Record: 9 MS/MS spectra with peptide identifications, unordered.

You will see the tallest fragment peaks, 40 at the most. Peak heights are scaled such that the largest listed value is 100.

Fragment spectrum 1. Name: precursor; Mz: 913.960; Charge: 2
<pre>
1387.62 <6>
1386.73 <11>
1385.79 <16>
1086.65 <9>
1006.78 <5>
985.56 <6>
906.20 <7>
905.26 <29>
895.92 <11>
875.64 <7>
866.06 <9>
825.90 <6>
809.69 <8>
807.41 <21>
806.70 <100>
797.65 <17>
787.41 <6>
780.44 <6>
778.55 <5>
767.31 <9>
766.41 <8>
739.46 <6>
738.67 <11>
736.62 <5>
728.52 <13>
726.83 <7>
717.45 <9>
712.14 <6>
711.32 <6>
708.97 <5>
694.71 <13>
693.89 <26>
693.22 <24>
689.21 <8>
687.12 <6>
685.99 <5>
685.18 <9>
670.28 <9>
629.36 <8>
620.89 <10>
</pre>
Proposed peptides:
* NTPEPTTTQEPLVGSQK, probability 90%
Modifications: none; Chemical formula: C77H127N21O30; Backbone bonds with an ion: 5 of 16; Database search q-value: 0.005; Order not shown by the fragments: N1-T2, P3-E4, P5-T7, Q9-E10, P11-K17
Marked peaks: y7-NH3 711.32, y7 728.52, y15-H2O^2 797.65, y15^2 806.70, precursor-H2O^2 905.26, y9 985.56, y10 1086.65, y13 1385.79, y13 isotope 1386.73

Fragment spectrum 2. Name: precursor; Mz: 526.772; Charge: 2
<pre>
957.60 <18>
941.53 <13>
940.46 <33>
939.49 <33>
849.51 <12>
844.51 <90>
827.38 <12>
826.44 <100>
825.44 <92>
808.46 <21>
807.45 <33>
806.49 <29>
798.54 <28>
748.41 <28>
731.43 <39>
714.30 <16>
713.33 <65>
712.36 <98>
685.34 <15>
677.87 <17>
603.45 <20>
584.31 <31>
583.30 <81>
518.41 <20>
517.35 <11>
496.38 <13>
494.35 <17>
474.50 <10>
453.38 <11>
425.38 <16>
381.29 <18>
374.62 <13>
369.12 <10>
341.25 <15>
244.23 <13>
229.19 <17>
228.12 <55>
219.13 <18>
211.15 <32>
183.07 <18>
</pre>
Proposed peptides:
* INIESFSSR, probability 99%
Modifications: none; Chemical formula: C45H73N13O16; Backbone bonds with an ion: 5 of 8; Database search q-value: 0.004; Order not shown by the fragments: F6-R9
Marked peaks: b2-NH3 211.15, b2 228.12, y2-H2O 244.23, b3 341.25, y4 496.38, y5 583.30, y5 isotope 584.31, y6 712.36, y7 825.44, y8 939.49

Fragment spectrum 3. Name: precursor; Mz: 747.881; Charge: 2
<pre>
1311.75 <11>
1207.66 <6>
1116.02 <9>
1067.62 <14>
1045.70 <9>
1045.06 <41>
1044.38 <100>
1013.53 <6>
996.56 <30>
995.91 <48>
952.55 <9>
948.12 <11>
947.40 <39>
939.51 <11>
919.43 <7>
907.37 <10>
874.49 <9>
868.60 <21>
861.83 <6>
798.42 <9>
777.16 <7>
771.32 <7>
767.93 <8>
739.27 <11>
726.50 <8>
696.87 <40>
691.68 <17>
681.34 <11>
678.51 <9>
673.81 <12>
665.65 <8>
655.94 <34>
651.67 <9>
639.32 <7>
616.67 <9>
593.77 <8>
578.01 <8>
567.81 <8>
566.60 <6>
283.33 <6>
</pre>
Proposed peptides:
* LANEQAAAAHELEK, probability 90%
Modifications: none; Chemical formula: C63H103N19O23; Backbone bonds with an ion: 6 of 13; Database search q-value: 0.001; Order not shown by the fragments: N3-E4, A9-K14
Marked peaks: y12^2 655.94, b7-NH3 681.34, y13^2 691.68, y6 726.50, precursor-H2O^2 739.27, y8 868.60, y9 939.51, y10 1067.62

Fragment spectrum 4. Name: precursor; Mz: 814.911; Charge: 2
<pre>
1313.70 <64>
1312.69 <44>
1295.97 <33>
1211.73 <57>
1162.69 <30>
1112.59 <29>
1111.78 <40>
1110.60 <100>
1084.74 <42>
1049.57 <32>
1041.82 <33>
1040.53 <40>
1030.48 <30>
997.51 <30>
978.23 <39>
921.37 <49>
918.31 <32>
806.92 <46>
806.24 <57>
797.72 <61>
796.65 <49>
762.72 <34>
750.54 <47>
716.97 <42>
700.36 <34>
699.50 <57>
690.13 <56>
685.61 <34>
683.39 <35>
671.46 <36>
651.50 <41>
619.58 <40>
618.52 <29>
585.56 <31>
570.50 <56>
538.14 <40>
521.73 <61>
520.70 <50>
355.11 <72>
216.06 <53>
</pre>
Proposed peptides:
* SQTTTADQLLEFFK, probability 99%
Modifications: none; Chemical formula: C73H113N17O25; Backbone bonds with an ion: 7 of 13; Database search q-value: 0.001; Order not shown by the fragments: S1-Q2, A6-Q8, E11-K14
Marked peaks: b2 216.06, y4 570.50, y5 683.39, y6 796.65, precursor-H2O^2 806.24, y9 1110.60, y9 isotope 1111.78, y10 1211.73, y11 1312.69

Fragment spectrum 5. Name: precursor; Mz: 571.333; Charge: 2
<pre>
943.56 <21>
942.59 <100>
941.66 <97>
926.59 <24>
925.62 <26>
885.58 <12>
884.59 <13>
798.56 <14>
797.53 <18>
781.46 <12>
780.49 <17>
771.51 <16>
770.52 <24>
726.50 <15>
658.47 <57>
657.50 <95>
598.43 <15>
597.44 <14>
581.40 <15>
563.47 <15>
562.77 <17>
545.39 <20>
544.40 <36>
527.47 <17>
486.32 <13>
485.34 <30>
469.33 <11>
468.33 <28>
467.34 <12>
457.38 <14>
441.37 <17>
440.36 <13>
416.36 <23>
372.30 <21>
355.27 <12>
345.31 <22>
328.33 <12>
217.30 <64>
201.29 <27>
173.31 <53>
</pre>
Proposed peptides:
* SLGNILQAKPT, probability 99%
Modifications: none; Chemical formula: C50H88N14O16; Backbone bonds with an ion: 8 of 10; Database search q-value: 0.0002; Order not shown by the fragments: S1-L2, P10-T11
Marked peaks: a2 173.31, b2 201.29, y2 217.30, y3-NH3 328.33, y3 345.31, b4-NH3 355.27, b4 372.30, y4 416.36, a5 457.38, b5-H2O 467.34, b5-NH3 468.33, b5-NH3 isotope 469.33, b5 485.34, b5 isotope 486.32, y5 544.40, b6-NH3 581.40, b6 598.43, y6 657.50, b7 726.50, y7 770.52, b8-NH3 780.49, b8 797.53, y8 884.59, b9 925.62, y9 941.66

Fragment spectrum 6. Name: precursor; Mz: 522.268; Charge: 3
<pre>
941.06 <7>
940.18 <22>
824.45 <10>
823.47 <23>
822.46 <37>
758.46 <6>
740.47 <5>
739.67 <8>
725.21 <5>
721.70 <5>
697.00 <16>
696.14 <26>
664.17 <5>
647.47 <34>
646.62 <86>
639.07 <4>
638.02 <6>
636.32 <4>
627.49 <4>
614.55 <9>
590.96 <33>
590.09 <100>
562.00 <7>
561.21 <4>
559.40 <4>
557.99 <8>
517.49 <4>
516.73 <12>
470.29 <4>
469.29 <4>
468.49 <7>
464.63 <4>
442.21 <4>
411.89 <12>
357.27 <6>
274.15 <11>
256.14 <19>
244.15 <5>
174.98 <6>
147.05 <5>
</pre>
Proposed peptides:
* SSVLGADLPSSM(ox)KEK, probability 99%
Modifications: oxidation on M12; Chemical formula: C65H113N17O25S; Backbone bonds with an ion: 7 of 14; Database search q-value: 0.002; Order not shown by the fragments: A6-D7, P9-K15
Marked peaks: b2 174.98, b3-H2O 256.14, b3 274.15, y7^2 or b9-H2O^2 411.89, y8^2 468.49, y10^2 561.21, y11^2 590.09, b13-H2O^2 636.32, y12^2 646.62, y13^2 696.14, y14^2 739.67, y7 822.46, y7 isotope 823.47

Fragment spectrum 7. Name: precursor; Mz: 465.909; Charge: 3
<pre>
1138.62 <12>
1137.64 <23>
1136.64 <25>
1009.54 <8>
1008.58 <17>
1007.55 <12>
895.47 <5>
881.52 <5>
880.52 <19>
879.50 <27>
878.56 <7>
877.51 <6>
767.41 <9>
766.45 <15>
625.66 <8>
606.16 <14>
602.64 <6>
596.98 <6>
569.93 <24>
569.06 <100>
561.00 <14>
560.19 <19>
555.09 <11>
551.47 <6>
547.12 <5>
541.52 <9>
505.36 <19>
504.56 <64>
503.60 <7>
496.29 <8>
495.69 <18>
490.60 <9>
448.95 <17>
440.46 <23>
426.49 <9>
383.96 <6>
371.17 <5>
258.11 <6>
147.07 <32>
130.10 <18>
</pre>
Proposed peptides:
* KLHEEEIQELQ, probability 98%
Modifications: none; Chemical formula: C60H98N16O22; Backbone bonds with an ion: 5 of 10; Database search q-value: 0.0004; Order not shown by the fragments: K1-E6
Marked peaks: y1-NH3 130.10, y1 147.07, b6^2 383.96, b7^2 440.46, b8^2 504.56, b9^2 569.06, b6 766.45, b6 isotope 767.41, b7 879.50, b7 isotope 880.52, b8 1007.55, b9 1136.64, b9 isotope 1137.64

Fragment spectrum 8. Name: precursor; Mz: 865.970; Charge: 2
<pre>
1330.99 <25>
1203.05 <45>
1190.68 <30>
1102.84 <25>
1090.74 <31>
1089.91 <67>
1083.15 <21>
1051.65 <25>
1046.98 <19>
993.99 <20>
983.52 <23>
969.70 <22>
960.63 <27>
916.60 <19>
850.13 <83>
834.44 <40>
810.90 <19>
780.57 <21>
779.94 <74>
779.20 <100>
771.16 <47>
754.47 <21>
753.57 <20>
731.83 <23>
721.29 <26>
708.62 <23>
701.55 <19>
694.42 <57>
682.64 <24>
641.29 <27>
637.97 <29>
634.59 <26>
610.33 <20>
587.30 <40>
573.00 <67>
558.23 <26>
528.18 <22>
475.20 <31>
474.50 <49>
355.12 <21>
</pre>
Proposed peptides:
* SSPEQLELFLLAQQK, probability 99%
Modifications: none; Chemical formula: C78H127N19O25; Backbone bonds with an ion: 7 of 14; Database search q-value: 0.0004; Order not shown by the fragments: P3-E4, L8-L10, A12-K15
Marked peaks: y4 474.50, y5 587.30, y6-H2O 682.64, b7-H2O 753.57, b7-NH3 754.47, y13^2 779.20, y8 960.63, y9 1089.91, y9 isotope 1090.74, y10 1203.05, y11 1330.99

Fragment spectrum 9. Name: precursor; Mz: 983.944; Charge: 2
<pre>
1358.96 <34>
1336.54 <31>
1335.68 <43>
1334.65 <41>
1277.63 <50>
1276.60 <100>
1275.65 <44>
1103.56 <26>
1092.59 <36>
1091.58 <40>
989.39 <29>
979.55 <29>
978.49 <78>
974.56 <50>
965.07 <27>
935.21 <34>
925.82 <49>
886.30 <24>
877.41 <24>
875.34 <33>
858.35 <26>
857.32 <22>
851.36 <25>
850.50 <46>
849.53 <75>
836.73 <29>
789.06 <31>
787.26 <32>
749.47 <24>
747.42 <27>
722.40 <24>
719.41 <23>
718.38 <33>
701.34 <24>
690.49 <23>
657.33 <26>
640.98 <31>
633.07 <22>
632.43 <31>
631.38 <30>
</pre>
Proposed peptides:
* ELEMENELEMSNQEIK as its M+1 isotope, probability 90%
Modifications: none; Chemical formula: C80H132N20O33S2; Backbone bonds with an ion: 6 of 15; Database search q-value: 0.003; Order not shown by the fragments: E1-E5, N6-E7, N12-K16
Marked peaks: y5 631.38, b5 632.43, y6-NH3 701.34, y6 718.38, y7 849.53, y7 isotope 850.50, b7-H2O 857.32, b7-NH3 858.35, b7 875.34, precursor-H2O^2 974.56, y8 978.49, y8 isotope 979.55, y9 1091.58, y11 1334.65, b11 1335.68, b11 isotope 1336.54

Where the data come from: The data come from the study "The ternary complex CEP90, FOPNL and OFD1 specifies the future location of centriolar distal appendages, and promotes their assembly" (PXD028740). Sampled organism(s): Homo sapiens. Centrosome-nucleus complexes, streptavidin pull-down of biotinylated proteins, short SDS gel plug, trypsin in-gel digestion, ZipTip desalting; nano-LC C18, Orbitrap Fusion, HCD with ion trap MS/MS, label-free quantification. Sample details: strain: HEK293 Flp-In T-REx; material: centrosome-nucleus complexes; extract: streptavidin pull-down (BioID). The sample was digested using trypsin. Measured on Orbitrap Fusion (CID). MS2 resolution: low (0.5 m/z tolerance).